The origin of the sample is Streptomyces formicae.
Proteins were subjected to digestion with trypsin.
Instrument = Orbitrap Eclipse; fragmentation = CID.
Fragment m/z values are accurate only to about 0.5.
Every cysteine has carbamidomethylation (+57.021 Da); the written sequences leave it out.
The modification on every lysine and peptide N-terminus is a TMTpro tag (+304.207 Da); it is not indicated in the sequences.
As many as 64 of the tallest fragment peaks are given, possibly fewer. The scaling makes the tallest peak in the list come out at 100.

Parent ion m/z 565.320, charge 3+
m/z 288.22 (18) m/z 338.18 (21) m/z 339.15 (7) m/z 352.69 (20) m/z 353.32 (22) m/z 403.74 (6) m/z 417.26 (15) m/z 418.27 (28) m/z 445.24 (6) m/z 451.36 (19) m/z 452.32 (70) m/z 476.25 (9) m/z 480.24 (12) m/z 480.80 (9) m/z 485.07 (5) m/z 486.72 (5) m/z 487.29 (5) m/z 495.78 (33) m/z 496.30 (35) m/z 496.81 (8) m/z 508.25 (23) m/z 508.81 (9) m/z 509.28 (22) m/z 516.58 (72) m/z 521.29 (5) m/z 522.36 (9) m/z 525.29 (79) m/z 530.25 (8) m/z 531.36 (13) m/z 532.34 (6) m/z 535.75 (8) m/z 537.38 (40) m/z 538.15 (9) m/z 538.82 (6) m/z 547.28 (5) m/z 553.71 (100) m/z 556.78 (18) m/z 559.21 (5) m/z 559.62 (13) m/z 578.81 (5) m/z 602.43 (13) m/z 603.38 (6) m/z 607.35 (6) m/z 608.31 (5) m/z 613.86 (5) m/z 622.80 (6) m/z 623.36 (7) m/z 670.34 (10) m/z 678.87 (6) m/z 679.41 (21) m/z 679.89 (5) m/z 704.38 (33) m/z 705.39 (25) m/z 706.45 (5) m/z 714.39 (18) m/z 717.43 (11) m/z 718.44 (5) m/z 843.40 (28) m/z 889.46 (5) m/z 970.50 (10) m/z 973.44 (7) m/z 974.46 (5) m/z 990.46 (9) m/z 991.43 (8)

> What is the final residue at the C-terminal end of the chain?
R, that is, arginine.

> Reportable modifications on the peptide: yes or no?
Modifications to report: none.

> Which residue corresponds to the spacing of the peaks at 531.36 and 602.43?
The gap is 71.07, which matches alanine (A), residue mass 71.04.

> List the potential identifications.
LLADGDTPVGLYR, firm, 99%

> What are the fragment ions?
| m/z | ion |
|---|---|
| 704.38 | y6 |
| 495.78 | b7 2+ |
| 418.27 | b1 |
| 508.25 | y4 |
| 338.18 | y2 |
| 352.69 | y6 2+ |
| 451.36 | y3 |
| 531.36 | b2 |
| 559.62 | precursor-H2O 3+ |
| 602.43 | b3 |
| 480.24 | y9-H2O 2+ |
| 717.43 | b4 |
| 990.46 | b7 |
| 607.35 | y5 |
| 678.87 | b11 2+ |
| 445.24 | b6 2+ |
| 532.34 | b2 iso1 |
| 603.38 | b3 iso1 |
| 889.46 | b6 |
| 718.44 | b4 iso1 |
| 486.72 | b7-H2O 2+ |

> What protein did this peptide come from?
Anthranilate synthase component 1 (trpE, A0A291Q6D3), residues 22 to 34.

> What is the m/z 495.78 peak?
That's b7 2+ at m/z 495.78, in other words the first 7 residues (LLADGDT), charge 2+.

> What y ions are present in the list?
y2, y3, y4, y5 and y6.

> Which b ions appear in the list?
b1, b2, b3, b4, b6, b7 and b11.